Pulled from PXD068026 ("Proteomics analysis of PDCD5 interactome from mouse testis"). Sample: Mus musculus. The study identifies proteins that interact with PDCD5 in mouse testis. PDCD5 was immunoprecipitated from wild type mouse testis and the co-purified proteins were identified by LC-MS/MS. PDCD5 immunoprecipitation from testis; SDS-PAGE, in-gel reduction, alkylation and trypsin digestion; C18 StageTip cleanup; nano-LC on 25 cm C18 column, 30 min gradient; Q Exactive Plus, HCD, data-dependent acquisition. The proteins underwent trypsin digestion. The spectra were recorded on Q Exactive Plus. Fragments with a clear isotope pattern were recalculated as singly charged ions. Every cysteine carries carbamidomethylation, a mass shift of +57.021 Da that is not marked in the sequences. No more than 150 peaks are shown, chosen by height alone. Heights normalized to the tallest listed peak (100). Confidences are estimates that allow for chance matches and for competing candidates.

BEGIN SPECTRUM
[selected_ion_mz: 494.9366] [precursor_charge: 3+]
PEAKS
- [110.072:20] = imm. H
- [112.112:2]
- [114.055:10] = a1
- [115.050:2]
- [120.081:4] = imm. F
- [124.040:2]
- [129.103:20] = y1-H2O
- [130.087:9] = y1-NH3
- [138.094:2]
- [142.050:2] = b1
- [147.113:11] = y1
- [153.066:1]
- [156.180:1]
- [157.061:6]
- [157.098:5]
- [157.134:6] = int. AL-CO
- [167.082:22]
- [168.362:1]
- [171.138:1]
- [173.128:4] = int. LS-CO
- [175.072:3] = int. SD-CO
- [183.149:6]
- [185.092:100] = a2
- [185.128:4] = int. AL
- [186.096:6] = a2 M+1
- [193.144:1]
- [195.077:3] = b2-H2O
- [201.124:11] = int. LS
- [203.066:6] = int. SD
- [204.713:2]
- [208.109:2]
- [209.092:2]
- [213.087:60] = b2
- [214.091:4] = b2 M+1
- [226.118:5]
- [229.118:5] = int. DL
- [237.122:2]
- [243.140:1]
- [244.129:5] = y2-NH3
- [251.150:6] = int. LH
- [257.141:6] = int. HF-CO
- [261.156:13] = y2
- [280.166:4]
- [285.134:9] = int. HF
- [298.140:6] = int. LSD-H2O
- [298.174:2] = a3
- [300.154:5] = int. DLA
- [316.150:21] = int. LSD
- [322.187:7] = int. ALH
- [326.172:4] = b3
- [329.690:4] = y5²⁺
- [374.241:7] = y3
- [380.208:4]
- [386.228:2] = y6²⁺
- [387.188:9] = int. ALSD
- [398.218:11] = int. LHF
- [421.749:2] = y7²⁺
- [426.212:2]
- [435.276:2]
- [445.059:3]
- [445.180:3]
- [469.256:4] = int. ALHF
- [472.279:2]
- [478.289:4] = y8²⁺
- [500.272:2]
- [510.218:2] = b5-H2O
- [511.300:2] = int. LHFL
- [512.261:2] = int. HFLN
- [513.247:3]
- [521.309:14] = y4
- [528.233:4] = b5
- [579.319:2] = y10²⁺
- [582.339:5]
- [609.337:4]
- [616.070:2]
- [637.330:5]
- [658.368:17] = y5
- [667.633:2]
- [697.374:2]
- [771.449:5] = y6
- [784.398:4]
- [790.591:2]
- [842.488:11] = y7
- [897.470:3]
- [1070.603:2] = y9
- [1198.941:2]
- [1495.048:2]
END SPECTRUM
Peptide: (+26.02)-DALSDLALHFLNK
Conf.: 85%
Also possible: anything else [15%]
Modified residues: an acetaldehyde adduct on the N-terminus | Backbone bonds with an ion: 12 of 12 | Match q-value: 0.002 | Source protein: T-complex protein 1 subunit delta (Cct4, P80315) | Taxon: Mus musculus